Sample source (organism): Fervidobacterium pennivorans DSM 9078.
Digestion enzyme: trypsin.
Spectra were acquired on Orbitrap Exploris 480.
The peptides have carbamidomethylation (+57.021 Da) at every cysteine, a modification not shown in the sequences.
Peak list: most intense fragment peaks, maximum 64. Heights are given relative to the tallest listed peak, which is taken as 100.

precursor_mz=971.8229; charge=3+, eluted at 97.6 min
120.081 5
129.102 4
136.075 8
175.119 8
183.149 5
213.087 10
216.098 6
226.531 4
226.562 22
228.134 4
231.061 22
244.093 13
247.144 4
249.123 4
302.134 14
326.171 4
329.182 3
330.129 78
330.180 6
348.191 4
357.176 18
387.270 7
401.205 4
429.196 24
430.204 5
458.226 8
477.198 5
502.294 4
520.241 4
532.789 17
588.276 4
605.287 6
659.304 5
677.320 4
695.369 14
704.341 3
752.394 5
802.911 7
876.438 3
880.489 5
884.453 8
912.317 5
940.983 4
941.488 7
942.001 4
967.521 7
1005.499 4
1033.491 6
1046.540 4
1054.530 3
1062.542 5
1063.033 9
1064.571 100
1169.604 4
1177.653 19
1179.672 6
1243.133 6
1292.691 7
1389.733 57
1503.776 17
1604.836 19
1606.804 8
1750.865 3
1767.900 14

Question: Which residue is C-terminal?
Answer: The residue is arginine (R).

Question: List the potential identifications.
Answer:
1) DDVVFTLNEIYTNPDIPSSYKDVIR (confidence 0.99)

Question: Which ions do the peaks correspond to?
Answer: {"1064.571": "y9", "330.129": "b3", "1389.733": "y12", "429.196": "b4", "231.061": "b2", "1604.836": "y14", "1177.653": "y10", "357.176": "int(LNE)", "1503.776": "y13", "532.789": "y9 2+", "302.134": "a3", "695.369": "y12 2+", "1767.900": "y15", "244.093": "int(NE)", "213.087": "int(PD)", "884.453": "y15 2+", "458.226": "int(TLNE)", "175.119": "y1", "136.075": "Imm-Y", "802.911": "y14 2+", "387.270": "y3", "967.521": "y8", "941.488": "y16 2+ isotope", "1292.691": "y11", "1243.133": "y21 2+", "330.180": "int(VFT-H2O)", "216.098": "int(TN)", "1033.491": "b9", "659.304": "b6-H2O", "120.081": "Imm-F", "752.394": "y13 2+", "1062.542": "y18 2+", "880.489": "y7", "348.191": "int(VFT)", "247.144": "int(VF)", "228.134": "int(LN)", "677.320": "b6", "1169.604": "y20 2+", "940.983": "y16 2+", "1005.499": "y17 2+", "249.123": "int(FT)", "502.294": "y4", "520.241": "int(NEIY)", "326.171": "int(PDI)", "401.205": "a4", "329.182": "int(TLN)", "1750.865": "y15-NH3"}

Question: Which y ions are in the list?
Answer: y1, y3, y4, y7, y8, y9, y10, y11, y12, y13, y14, y15, y16, y17, y18, y20 and y21.

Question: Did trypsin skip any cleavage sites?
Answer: Yes; the enzyme missed 1, after K21.

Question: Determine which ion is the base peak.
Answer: The signal at m/z 1064.571 is annotated y9: the last 9 residues (PSSYKDVIR), charge 1+.